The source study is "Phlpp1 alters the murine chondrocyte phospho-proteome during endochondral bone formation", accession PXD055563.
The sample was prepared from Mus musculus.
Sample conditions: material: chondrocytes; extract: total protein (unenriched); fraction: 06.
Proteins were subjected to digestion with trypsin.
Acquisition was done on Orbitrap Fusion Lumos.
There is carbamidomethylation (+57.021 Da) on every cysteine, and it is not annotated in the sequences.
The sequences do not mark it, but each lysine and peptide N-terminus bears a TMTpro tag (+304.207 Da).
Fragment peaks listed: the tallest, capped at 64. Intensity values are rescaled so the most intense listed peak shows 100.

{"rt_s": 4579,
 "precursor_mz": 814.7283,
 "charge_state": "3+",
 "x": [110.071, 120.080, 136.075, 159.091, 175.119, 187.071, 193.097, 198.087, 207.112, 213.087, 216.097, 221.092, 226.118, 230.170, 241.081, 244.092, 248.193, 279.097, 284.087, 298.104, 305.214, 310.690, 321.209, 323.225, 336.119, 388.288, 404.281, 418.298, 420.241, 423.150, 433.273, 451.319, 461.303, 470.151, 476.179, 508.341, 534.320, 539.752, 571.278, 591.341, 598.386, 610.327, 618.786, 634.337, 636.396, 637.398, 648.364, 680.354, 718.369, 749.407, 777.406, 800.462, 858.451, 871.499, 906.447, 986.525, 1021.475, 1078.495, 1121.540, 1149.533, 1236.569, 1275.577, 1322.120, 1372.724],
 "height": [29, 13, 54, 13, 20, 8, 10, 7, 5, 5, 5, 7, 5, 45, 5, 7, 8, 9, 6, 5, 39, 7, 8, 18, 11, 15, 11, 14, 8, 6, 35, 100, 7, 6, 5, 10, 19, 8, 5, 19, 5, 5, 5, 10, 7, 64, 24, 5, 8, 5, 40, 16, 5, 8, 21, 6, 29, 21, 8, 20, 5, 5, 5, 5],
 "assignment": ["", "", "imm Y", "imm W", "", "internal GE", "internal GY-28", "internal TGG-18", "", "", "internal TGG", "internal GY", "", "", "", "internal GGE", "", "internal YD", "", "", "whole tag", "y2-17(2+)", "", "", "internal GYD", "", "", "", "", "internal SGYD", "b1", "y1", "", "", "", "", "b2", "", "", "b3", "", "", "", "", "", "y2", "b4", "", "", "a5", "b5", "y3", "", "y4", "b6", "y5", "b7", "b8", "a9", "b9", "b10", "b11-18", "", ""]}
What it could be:
- QTGGEEDGASGYDAYWK [99%]
Modified residues: only the fixed ones
Monoisotopic mass: 2441.1632 Da
Precursor error: -0.1 ppm
Intensity explained: 66%
Bond coverage: 15 of 16
From protein: Zinc finger protein 330 (Znf330, Q922H9)
Position in protein: 238-254
Protein's organism: Mus musculus
Order not shown by the fragments: G11-Y12